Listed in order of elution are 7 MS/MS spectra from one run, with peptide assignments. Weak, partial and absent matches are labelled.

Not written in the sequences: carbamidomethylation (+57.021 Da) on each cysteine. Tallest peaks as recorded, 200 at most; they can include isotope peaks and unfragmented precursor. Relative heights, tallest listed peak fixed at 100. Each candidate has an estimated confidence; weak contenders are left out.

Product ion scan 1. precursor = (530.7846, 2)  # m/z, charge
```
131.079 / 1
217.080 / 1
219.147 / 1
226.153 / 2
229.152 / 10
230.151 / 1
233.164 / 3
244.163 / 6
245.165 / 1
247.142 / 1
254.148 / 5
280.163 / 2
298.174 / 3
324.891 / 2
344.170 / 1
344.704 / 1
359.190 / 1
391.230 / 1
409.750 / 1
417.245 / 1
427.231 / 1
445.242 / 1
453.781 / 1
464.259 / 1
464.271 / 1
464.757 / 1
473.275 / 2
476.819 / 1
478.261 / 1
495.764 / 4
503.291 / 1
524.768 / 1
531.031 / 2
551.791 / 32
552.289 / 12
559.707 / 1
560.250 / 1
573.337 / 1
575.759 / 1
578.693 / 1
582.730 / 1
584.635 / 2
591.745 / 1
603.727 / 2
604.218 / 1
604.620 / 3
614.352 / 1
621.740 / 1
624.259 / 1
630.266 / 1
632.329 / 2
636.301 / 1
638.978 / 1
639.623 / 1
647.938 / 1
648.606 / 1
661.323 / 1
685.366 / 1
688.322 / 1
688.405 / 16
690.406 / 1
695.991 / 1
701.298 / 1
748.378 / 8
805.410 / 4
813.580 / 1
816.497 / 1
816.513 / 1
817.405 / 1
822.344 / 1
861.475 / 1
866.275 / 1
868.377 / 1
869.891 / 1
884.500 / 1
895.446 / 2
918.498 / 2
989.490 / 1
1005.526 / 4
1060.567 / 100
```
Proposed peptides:
1. DEKPISFPK | 90%
Peak assignments: 244.163 is y2, 391.230 is y3, 478.261 is y4, 688.405 is y6, 344.704 is y6++, 816.497 is y7, 473.275 is y8++, 817.405 is b7, 226.153 is y2-H2O, 573.337 is y5-H2O, 464.271 is y8-H2O++, 464.757 is y8-NH3++, 217.080 is a2, 1060.567 is prec, 245.165 is y2 13C

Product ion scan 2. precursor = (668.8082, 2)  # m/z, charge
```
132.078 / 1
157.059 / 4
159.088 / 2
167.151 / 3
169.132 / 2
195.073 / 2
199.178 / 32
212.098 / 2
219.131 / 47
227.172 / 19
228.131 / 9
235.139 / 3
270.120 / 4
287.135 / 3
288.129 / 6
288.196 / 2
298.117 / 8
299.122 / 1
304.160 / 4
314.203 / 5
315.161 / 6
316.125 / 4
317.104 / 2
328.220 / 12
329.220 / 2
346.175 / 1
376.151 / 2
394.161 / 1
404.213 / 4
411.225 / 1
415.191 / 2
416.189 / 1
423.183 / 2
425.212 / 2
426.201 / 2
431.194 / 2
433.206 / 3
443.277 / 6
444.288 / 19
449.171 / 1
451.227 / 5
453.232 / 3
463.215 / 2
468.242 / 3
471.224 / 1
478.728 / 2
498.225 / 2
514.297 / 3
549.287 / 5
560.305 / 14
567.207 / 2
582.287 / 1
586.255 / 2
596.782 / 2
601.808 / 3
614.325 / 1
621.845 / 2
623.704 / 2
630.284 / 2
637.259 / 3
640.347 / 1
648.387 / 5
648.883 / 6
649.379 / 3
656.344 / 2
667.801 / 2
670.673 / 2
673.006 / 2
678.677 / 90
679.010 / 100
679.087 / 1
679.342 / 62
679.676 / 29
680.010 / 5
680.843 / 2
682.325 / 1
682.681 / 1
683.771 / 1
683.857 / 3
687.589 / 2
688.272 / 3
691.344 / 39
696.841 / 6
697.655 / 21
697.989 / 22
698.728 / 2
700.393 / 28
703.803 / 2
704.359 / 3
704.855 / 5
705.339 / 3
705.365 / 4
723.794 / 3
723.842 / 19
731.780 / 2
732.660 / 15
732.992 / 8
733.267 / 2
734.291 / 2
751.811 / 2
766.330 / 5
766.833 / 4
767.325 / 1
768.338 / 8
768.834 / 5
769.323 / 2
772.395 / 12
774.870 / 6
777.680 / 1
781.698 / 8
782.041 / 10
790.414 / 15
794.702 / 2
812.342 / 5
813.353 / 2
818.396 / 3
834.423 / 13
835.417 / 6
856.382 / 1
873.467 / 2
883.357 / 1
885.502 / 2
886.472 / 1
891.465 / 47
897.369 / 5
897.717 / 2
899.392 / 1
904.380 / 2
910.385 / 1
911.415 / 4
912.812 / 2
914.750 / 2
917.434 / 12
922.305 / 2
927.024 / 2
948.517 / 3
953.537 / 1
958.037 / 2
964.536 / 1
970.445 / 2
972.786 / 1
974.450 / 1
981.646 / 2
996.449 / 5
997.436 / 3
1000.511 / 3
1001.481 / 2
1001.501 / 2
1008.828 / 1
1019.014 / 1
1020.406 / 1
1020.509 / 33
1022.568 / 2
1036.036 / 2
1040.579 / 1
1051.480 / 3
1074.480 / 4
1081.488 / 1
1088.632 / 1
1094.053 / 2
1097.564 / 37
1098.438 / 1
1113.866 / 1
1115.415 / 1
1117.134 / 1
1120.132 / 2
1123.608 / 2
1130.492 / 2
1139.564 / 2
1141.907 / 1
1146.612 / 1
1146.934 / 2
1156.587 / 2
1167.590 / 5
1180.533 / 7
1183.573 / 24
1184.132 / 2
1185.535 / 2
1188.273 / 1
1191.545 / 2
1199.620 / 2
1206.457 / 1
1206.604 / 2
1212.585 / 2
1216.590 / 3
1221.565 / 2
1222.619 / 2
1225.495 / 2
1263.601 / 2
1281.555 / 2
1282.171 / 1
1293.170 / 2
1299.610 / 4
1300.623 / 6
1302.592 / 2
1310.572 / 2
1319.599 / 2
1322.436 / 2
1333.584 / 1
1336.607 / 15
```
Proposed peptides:
1. VYYVYSEEER | 90%
Peak assignments: 304.160 is y2, 433.206 is y3, 812.342 is y6, 911.415 is y7, 1074.480 is y8, 426.201 is b3, 287.135 is y2-NH3, 415.191 is y3-H2O, 1336.607 is prec, 813.353 is y6 13C

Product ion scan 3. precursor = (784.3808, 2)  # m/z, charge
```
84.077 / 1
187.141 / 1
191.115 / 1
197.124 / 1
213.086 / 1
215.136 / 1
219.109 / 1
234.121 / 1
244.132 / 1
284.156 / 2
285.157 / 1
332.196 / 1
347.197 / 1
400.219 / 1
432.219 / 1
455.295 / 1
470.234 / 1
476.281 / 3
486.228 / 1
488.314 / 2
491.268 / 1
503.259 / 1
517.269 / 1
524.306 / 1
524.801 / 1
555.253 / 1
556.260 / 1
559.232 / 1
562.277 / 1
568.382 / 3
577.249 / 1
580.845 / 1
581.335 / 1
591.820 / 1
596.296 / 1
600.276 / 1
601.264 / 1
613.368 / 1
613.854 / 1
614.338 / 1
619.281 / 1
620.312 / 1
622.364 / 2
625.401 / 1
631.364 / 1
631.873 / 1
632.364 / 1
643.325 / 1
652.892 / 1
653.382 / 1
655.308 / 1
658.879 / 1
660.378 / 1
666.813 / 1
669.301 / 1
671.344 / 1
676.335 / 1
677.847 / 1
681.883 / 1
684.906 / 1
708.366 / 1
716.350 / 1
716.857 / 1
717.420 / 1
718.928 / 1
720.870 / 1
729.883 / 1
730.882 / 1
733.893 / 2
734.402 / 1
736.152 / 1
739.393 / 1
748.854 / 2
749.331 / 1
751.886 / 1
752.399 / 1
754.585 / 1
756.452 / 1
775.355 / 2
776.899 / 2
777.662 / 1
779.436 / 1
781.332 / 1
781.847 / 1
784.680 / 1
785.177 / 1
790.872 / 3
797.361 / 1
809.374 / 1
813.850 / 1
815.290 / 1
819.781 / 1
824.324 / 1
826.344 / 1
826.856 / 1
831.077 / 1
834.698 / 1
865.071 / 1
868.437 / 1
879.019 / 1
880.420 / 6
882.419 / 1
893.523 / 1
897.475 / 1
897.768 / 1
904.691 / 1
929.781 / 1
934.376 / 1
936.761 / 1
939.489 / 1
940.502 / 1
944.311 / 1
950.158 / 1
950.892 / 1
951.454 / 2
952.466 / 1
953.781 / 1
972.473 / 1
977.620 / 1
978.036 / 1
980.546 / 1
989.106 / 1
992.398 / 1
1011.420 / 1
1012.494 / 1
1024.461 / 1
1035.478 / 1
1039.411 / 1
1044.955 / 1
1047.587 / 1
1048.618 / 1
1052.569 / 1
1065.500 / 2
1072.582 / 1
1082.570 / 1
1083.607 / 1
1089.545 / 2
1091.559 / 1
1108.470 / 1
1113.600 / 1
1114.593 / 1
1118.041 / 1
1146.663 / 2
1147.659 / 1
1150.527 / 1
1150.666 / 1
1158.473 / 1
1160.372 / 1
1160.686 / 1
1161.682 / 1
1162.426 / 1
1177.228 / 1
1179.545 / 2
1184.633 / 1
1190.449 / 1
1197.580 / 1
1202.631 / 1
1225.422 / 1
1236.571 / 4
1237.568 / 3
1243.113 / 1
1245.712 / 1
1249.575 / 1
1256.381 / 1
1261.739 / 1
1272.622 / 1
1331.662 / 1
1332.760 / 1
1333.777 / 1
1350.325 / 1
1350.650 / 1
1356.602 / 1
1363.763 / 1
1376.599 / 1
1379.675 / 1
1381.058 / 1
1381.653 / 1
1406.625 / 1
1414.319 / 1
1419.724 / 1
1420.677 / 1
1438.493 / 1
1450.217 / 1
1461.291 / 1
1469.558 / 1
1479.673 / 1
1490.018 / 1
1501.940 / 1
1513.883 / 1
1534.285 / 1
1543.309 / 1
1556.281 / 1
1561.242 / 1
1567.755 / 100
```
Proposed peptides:
1. FALGNNAGDLYQER | 90%
Peak assignments: 432.219 is y3, 708.366 is y5, 880.420 is y7, 951.454 is y8, 1065.500 is y9, 1179.545 is y10, 1236.571 is y11, 1420.677 is y13, 219.109 is b2, 332.196 is b3, 503.259 is b5, 1331.662 is y12-H2O, 666.813 is y12-NH3++, 486.228 is b5-NH3, 600.276 is b6-NH3, 1376.599 is b13-NH3, 191.115 is a2, 1567.755 is prec, 952.466 is y8 13C, 1237.568 is y11 13C

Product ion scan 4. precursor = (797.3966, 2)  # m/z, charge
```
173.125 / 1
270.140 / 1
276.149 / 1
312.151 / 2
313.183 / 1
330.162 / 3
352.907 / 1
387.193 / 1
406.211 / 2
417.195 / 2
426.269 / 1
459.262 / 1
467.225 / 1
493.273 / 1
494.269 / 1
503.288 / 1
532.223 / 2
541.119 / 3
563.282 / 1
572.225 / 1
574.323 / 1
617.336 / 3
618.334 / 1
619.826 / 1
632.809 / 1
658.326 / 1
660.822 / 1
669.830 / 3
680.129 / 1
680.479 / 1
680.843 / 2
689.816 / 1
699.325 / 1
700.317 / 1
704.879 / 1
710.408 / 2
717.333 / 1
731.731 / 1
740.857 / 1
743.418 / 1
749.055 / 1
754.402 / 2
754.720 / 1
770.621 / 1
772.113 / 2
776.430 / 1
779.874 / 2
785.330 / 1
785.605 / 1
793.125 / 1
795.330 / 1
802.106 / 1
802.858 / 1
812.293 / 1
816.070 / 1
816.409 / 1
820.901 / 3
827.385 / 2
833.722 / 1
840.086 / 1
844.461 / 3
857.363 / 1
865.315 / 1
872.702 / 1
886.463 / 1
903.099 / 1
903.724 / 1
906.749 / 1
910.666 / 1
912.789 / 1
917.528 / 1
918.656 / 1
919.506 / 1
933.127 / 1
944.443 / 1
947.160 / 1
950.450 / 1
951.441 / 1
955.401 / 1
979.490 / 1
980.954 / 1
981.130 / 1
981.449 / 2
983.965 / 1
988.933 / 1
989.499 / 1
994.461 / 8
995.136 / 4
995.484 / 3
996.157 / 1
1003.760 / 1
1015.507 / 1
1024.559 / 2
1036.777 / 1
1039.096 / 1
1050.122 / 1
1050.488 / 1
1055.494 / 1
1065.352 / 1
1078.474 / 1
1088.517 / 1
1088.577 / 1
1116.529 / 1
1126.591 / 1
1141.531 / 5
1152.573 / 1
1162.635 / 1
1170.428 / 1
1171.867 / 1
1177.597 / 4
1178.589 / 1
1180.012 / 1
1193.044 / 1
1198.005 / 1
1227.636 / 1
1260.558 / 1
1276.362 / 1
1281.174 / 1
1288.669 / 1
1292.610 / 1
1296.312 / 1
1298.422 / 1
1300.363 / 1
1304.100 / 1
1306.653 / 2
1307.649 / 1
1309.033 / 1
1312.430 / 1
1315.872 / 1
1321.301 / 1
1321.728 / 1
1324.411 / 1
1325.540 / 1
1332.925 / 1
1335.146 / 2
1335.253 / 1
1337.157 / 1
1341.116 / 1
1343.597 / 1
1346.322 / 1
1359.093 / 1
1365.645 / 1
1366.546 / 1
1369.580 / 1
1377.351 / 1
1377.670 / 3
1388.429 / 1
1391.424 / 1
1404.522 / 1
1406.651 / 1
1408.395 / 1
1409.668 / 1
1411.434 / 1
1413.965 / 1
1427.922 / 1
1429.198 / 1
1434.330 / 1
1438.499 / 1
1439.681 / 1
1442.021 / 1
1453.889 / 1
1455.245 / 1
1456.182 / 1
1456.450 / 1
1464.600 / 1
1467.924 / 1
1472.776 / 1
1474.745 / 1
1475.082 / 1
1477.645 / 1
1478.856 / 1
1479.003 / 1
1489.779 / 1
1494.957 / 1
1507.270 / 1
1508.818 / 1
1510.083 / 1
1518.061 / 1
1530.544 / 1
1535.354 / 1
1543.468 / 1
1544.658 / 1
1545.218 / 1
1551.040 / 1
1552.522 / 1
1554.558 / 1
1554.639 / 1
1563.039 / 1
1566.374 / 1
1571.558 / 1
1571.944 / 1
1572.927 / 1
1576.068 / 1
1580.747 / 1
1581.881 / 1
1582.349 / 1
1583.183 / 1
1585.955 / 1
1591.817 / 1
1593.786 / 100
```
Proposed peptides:
1. TSVEDFANINSAGIR | 90%
Peak assignments: 503.288 is y5, 617.336 is y6, 844.461 is y8, 1177.597 is y11, 417.195 is b4, 532.223 is b5, 270.140 is b3-H2O, 1593.786 is prec, 618.334 is y6 13C

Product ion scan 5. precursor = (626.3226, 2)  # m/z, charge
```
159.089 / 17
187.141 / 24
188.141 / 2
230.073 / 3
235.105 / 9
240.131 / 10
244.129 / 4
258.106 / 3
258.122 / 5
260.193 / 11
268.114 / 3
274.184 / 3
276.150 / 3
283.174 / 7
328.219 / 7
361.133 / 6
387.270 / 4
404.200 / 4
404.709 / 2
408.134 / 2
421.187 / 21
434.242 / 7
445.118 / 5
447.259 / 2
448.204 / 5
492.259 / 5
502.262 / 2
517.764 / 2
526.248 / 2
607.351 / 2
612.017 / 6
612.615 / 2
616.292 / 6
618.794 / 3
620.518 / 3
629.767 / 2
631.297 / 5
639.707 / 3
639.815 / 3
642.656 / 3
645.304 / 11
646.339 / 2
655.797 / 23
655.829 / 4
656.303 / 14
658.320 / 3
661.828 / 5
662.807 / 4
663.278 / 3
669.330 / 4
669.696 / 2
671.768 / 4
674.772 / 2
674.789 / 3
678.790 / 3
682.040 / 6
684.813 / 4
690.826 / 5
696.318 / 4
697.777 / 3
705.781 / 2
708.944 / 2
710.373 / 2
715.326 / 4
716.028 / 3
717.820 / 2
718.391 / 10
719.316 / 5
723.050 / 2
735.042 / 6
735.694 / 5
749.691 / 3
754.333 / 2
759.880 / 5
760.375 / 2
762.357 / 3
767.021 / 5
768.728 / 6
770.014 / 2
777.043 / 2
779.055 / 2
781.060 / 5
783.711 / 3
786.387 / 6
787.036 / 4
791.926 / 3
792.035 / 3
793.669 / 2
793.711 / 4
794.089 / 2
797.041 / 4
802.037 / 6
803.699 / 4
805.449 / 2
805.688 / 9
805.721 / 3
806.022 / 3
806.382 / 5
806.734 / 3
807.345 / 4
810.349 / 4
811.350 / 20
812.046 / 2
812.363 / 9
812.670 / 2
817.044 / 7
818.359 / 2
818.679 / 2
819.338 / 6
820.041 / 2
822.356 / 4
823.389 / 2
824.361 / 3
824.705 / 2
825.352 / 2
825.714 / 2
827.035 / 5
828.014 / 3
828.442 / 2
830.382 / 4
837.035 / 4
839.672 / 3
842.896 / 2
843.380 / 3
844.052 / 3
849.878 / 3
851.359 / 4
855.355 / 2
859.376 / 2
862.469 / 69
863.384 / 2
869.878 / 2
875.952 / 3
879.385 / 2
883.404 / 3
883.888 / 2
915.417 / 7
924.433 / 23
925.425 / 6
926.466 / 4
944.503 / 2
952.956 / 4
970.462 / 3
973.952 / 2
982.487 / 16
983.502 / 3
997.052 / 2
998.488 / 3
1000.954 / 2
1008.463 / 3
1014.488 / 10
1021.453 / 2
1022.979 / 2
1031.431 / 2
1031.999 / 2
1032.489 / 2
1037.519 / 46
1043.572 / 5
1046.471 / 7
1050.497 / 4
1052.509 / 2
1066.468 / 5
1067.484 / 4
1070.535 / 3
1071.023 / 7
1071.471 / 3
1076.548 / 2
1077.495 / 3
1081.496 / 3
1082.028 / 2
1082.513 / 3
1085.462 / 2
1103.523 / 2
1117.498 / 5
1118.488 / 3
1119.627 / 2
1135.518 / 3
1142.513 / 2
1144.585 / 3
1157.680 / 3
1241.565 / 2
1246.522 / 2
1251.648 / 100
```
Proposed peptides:
1. TLLIDTFGDEK | 99%
Peak assignments: 276.150 is y2, 448.204 is y4, 696.318 is y6, 811.350 is y7, 924.433 is y8, 1037.519 is y9, 328.219 is b3, 187.141 is a2, 1251.648 is prec

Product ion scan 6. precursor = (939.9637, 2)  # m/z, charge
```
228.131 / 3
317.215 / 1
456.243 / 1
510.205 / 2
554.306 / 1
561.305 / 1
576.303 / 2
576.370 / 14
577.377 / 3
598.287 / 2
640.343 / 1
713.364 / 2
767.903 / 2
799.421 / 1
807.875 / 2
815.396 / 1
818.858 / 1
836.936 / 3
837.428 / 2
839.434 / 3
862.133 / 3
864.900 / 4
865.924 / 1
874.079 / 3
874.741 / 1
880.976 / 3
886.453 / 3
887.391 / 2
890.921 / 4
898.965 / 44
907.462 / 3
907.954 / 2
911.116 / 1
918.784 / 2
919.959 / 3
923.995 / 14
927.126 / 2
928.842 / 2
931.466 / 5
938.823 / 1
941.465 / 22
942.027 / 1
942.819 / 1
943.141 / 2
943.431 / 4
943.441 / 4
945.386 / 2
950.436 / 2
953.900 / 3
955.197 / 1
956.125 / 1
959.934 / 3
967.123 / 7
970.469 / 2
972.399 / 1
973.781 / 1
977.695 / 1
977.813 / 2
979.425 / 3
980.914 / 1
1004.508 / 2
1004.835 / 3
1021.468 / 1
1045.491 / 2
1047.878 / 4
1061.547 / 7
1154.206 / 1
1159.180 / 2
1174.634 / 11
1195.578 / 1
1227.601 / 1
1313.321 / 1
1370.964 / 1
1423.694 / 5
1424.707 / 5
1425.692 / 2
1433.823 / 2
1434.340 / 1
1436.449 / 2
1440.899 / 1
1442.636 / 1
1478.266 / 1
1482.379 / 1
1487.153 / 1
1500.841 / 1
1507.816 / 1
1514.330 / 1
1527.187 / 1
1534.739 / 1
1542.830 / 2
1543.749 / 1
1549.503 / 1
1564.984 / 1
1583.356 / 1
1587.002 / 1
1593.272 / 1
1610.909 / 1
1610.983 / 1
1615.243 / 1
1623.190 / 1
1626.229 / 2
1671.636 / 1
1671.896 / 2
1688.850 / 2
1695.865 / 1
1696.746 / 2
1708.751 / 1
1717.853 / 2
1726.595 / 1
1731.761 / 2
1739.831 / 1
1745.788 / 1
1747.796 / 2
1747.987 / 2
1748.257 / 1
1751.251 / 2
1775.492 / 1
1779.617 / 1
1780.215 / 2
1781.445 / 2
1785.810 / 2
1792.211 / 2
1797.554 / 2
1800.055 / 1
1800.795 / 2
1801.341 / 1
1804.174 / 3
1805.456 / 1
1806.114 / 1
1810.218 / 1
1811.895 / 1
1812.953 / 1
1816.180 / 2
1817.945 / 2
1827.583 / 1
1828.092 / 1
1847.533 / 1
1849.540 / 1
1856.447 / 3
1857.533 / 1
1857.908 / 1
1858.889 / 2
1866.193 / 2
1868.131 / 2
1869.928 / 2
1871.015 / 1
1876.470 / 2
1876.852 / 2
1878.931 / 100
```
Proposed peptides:
1. INVEPLQDLNYFDGNK | 60%
Peak assignments: 970.469 is y8, 1423.694 is y12, 228.131 is b2, 456.243 is b4, 1534.739 is y13-H2O, 1747.796 is y15-H2O, 1543.749 is b13-H2O, 931.466 is prec-NH3++, 1878.931 is prec, 1424.707 is y12 13C

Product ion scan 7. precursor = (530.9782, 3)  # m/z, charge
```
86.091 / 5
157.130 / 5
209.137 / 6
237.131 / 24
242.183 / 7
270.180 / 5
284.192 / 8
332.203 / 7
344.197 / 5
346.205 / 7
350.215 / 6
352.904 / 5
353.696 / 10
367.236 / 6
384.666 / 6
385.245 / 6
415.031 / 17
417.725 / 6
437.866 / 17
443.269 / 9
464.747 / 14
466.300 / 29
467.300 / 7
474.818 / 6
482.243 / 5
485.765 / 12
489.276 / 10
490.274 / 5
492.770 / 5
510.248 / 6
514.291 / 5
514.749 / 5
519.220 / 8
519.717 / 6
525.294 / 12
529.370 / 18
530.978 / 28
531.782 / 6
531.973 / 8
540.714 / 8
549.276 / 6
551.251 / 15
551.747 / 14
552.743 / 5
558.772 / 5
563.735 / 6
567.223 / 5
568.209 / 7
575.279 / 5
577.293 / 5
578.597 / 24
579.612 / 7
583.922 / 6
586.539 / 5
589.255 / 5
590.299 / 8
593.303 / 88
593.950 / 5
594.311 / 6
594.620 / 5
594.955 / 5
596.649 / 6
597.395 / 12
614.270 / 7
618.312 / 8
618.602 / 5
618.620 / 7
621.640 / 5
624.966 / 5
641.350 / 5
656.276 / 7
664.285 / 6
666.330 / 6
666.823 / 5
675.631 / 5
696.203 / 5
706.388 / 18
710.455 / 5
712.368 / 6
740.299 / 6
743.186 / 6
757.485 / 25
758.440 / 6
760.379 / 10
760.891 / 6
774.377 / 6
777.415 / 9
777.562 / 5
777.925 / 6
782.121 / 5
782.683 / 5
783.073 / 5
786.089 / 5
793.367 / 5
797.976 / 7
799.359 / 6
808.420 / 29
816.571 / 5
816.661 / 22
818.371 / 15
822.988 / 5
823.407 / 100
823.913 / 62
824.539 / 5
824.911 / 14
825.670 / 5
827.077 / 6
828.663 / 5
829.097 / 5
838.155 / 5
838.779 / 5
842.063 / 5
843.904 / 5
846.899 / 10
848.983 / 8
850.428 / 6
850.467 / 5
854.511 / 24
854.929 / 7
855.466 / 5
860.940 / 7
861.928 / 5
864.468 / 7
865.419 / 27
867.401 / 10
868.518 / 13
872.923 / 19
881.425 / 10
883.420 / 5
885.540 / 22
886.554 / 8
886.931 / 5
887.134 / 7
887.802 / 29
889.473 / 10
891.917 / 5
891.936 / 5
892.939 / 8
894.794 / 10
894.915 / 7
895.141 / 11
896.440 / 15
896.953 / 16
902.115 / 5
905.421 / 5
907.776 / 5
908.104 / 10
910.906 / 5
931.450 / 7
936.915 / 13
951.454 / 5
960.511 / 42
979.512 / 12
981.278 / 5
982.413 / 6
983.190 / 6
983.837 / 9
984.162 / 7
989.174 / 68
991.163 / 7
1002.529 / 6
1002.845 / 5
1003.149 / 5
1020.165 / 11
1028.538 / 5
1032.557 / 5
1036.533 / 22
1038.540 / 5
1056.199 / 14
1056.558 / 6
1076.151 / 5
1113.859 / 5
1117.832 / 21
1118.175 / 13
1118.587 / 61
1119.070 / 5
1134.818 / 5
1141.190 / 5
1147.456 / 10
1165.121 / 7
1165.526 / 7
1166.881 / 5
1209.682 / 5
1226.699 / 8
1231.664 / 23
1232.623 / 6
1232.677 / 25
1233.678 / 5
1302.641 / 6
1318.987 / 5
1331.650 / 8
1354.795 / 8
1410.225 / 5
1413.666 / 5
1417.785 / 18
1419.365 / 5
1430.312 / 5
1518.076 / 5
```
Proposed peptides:
1. HVLNELQDLGLLVK | 99%
Peak assignments: 529.370 is y5, 757.485 is y7, 885.540 is y8, 443.269 is y8++, 1354.795 is y12, 237.131 is b2, 350.215 is b3, 593.303 is b5, 706.388 is b6, 353.696 is b6++, 417.725 is b7++, 1232.677 is b11, 868.518 is y8-NH3, 332.203 is b3-H2O, 931.450 is b8-H2O, 209.137 is a2, 525.294 is prec-NH3+++, 530.978 is prec+++, 594.311 is b5 13C, 1233.678 is b11 13C

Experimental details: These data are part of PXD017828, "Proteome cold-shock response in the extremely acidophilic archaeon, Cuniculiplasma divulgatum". The sample under study is from Cuniculiplasma divulgatum. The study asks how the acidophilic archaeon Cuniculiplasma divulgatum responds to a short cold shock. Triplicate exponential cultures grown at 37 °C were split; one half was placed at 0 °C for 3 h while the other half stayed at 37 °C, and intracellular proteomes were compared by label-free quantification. Sample details: strain: S5 (JCM 30642T); material: cells; medium: modified DSMZ medium 88. Digestion was done with trypsin.